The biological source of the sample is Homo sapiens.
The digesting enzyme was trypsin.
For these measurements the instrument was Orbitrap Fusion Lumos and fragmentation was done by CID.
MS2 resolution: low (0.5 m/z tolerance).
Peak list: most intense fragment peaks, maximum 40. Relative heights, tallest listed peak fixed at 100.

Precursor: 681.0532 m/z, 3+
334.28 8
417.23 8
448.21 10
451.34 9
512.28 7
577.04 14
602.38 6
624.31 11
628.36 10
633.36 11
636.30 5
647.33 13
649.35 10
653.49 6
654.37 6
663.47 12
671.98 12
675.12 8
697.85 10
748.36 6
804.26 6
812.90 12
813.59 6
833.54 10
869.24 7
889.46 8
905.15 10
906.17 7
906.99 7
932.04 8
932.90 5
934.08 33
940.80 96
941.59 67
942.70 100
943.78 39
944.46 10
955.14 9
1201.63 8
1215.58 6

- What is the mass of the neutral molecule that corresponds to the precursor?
  The value is 2040.138 Da, the product of (m/z − 1.00728) and 3.

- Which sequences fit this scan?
  (tmtpro)-ASK(tmtpro)QELETELER
Certainty: 0.99

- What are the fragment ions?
  417.23 = y3, 448.21 = b3^2+, 512.28 = b4^2+, 577.04 = b5^2+, 624.31 = b6-H2O^2+, 633.36 = b6^2+, 647.33 = y5, 675.12 = prec-H2O^3+, 697.85 = b7^2+, 748.36 = b8^2+, 812.90 = b9^2+, 833.54 = y11^2+, 889.46 = y7, 934.08 = b11^2+

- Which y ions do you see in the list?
  y3, y5, y7 and y11.

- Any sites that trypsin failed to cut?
  1 in total, after K3.

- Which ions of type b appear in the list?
  b3, b4, b5, b6, b7, b8, b9 and b11.